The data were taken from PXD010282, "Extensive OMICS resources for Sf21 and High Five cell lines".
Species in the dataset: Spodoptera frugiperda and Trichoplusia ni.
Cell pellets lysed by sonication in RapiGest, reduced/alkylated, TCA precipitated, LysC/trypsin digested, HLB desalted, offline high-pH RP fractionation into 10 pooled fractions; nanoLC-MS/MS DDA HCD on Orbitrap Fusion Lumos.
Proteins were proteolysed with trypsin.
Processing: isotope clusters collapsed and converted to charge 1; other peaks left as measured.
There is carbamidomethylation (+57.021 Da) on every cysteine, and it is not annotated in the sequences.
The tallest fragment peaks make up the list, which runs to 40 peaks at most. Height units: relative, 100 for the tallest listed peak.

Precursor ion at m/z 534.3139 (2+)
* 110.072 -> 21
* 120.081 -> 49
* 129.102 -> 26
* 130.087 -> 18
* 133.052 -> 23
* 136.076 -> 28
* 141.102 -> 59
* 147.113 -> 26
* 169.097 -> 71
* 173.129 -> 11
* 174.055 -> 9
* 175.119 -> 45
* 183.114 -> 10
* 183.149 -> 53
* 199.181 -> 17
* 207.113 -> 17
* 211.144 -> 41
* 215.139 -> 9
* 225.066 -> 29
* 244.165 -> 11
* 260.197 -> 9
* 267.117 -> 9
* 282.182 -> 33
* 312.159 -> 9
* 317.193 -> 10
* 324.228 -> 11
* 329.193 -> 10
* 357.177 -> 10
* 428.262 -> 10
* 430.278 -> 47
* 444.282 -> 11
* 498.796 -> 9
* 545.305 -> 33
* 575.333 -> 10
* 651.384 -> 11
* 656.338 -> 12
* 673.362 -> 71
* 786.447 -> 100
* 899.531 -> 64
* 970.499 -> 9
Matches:
- APLLQDLAAR (prob. 0.99)
Modifications: none; Precursor mass error: -0.2 ppm; Bond coverage: 8 of 9; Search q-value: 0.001; Protein's organism: Spodoptera frugiperda
Fragment matches: 175.119: y1, 317.193: y3, 430.278: y4, 545.305: y5, 673.362: y6, 786.447: y7, 899.531: y8, 498.796: y9(2+), 169.097: b2, 282.182: b3, 656.338: y6-NH3, 141.102: a2, 183.149: internal PL-CO, 211.144: internal PL, 324.228: internal PLL, 357.177: internal LQD